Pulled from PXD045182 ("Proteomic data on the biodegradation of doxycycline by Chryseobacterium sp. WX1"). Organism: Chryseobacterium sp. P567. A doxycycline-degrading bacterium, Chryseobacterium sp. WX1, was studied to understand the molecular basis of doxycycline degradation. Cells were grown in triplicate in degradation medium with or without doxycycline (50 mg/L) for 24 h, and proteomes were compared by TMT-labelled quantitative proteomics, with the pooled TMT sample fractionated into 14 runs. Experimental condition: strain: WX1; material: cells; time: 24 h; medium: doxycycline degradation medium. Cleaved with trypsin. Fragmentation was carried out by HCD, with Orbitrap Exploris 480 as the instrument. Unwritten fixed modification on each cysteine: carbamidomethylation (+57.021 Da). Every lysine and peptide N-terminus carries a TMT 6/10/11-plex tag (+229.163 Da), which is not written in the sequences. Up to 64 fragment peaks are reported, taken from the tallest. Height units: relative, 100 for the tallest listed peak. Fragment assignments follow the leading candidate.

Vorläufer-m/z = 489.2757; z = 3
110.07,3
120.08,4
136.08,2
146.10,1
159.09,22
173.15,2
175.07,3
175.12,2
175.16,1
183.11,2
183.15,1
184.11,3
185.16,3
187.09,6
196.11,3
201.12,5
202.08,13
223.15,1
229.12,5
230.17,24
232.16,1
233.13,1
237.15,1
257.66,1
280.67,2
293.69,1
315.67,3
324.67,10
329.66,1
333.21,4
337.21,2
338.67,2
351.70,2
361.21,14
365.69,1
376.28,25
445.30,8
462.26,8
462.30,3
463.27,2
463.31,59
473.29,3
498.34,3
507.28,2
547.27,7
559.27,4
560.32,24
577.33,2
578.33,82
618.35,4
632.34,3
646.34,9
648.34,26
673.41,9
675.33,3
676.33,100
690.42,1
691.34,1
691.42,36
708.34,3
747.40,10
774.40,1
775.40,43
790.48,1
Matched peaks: 376.28 is y1 | 463.31 is y2 | 232.16 is y2++ | 578.33 is y3 | 691.42 is y4 | 790.48 is y5 | 361.21 is b1 | 676.33 is b3 | 775.40 is b4 | 445.30 is y2-H2O | 223.15 is y2-H2O++ | 560.32 is y3-H2O | 280.67 is y3-H2O++ | 673.41 is y4-H2O | 337.21 is y4-H2O++ | 333.21 is a1 | 462.26 is a2 | 648.34 is a3 | 747.40 is a4 | 201.12 is internal LD-CO | 229.12 is internal LD | 159.09 is Imm-W | 230.17 is whole tag
Ranking: {"MEWVLDSK": "confident"}
Elemental formula: C61[13C]8H110N12[15N]2O18S
Calculated monoisotopic mass: 1464.8052 Da
Mass error: +0.0 ppm
Explained intensity: 80%
Bonds covered: 6 of 7